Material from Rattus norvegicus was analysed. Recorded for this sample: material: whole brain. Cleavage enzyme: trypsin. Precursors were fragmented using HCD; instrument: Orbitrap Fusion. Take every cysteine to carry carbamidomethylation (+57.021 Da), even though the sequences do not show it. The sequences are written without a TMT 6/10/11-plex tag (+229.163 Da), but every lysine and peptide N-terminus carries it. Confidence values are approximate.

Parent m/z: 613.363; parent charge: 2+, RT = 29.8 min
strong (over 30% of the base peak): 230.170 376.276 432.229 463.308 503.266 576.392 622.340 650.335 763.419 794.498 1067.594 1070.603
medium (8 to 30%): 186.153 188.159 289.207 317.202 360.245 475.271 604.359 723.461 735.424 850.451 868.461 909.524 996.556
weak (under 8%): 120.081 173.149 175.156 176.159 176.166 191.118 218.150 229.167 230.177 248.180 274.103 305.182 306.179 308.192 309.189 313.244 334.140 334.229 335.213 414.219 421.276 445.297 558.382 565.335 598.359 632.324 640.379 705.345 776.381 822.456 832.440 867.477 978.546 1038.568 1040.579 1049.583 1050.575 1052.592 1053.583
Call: SDAFLSK (prob. 99%)
Modified residues: only the fixed ones
Elemental formula: C50[13C]8H94N10[15N]2O16
Calculated monoisotopic mass: 1224.7120 Da
Explained intensity: 75%
Bonds covered: 6 of 6
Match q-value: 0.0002
Source protein: Dmx-like 2 (Dmxl2, F1M3W5)
Species: Rattus norvegicus
Precursor neutral mass: 1224.711 Da
Order not shown by the fragments: none
Ion assignments: 376.276 y1, 463.308 y2, 576.392 y3, 723.461 y4, 794.498 y5, 909.524 y6, 317.202 b1, 432.229 b2, 503.266 b3, 650.335 b4, 763.419 b5, 850.451 b6, 445.297 y2-H2O, 558.382 y3-H2O, 414.219 b2-H2O, 632.324 b4-H2O, 832.440 b6-H2O, 289.207 a1, 475.271 a3, 622.340 a4, 735.424 a5, 822.456 a6, 604.359 precursor-H2O++, 334.140 internal DAF, 120.081 imm F, 230.170 intact tag